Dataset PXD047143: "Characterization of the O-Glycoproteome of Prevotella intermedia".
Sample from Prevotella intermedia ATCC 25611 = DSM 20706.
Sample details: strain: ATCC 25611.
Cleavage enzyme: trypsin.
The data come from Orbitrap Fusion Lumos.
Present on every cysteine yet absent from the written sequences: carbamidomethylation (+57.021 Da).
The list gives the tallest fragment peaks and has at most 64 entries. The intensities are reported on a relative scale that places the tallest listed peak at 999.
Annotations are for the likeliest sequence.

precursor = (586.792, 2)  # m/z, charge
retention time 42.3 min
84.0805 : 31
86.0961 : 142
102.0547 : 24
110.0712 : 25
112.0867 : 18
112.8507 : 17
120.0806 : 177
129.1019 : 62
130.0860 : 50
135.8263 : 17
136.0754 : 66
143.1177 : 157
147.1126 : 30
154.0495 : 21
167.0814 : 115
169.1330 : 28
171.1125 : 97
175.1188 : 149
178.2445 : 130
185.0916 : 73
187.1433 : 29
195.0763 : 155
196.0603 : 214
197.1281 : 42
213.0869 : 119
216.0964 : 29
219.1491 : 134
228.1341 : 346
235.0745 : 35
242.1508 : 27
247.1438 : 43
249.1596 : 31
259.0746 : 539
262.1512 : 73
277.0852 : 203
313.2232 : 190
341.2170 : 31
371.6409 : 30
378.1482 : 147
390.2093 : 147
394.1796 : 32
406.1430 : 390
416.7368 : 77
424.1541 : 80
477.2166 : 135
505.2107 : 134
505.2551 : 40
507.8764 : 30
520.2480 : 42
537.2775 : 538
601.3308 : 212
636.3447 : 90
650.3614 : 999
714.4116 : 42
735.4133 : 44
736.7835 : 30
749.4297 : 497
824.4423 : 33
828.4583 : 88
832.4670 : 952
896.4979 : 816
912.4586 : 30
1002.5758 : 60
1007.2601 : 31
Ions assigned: 175.1188 [y(1)], 262.1512 [y(2)], 390.2093 [y(3)], 537.2775 [y(4)], 650.3614 [y(5)], 749.4297 [y(6)], 896.4979 [y(7)], 277.0852 [b(2)], 424.1541 [b(3)], 520.2480 [y(4)-NH3], 213.0869 [b(2)-CH4SO], 259.0746 [b(2)-H2O], 406.1430 [b(3)-H2O], 505.2107 [b(4)-H2O], 102.0547 [a(1)], 216.0964 [int. QS], 219.1491 [int. FV-CO], 247.1438 [int. FV], 394.1796 [int. M(ox)FV], 86.0961 [imm(L/I)], 112.0867 [imm(R-NH3)], 120.0806 [imm(F)]
Putative IDs: {"EM(ox)FVLFQSR": "very high"}
Chemical formula: C53H81N13O15S | Backbone bonds with an ion: 7 of 8 | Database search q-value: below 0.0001 | Neutral mass: 1171.569 Da